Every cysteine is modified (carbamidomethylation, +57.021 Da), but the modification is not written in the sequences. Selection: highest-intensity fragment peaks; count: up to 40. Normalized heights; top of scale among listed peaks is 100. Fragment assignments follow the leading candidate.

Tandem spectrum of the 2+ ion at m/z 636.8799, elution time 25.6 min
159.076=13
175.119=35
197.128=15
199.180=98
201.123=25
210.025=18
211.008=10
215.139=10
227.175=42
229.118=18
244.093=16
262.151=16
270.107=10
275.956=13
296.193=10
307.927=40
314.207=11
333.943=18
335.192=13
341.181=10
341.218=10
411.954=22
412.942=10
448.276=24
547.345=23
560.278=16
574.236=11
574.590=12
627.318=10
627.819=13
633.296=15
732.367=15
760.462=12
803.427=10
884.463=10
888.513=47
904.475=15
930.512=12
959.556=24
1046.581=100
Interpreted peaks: 335.192: y3 +TSK; 448.276: y4 +L; 547.345: y5 +V; 760.462: y7 +NV; 888.513: y9 +GA; 959.556: y10 +A; 1046.581: y11 +S; 227.175: b2 +LL; 314.207: b3 +S; 296.193: b3-H2O; 199.180: a2; 159.076: int(SA); 197.128: int(LT-H2O); 201.123: int(LS); 215.139: int(LT)
Sequence: LLSAGANVVLTSK (prob. 99%)
Modified residues: none
Bond coverage: 7 of 12
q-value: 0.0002
Order taken from the database: G5-A6, N7-V8, T11-K13

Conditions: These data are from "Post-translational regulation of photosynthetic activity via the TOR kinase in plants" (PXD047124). The material is from Nicotiana benthamiana. Sample conditions: material: leaf; treatment: biotin labelling; time: 2 h; extract: streptavidin enrichment of biotinylated proteins. Digestion enzyme: trypsin. Which instrument and fragmentation? Q Exactive and HCD.